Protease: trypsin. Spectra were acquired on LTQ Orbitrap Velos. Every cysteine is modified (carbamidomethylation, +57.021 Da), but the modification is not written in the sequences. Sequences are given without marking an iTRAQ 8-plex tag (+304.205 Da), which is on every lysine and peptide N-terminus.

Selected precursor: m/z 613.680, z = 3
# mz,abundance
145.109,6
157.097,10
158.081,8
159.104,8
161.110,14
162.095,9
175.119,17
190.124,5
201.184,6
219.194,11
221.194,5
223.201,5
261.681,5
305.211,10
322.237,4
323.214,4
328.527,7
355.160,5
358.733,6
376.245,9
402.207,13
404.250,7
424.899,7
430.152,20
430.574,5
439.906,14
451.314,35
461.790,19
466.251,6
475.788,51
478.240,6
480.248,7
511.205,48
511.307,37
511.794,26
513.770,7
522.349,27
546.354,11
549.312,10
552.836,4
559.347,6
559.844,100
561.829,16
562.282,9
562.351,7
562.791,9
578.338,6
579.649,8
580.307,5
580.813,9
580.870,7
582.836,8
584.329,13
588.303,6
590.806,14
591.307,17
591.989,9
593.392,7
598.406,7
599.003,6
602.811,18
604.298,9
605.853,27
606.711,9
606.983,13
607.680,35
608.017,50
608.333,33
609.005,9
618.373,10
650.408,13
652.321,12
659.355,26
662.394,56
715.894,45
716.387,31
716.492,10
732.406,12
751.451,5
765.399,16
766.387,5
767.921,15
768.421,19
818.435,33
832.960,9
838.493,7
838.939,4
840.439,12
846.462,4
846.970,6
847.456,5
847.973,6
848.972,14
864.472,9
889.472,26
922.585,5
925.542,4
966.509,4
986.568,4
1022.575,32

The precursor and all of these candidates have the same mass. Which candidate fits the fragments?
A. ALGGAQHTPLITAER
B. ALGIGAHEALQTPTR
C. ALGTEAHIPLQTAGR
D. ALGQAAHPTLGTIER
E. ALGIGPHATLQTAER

Answer E: ALGIGPHATLQTAER. For the b and y ions, the match counts are 5 for A, 6 for B, 6 for C, 5 for D and 14 for E.

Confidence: 99%
Fragment matches:
175.119 y1
305.211 intact tag
376.245 b1
475.788 b7^2
511.307 b8^2
513.770 y9^2
546.354 b3
561.829 b9^2
590.806 y11^2
591.307 y11^2 isotope
604.298 y5
607.680 p-18^3
608.017 p-18^3 isotope
618.373 b10^2
732.406 y14^2
818.435 y7
832.960 b14^2
889.472 y8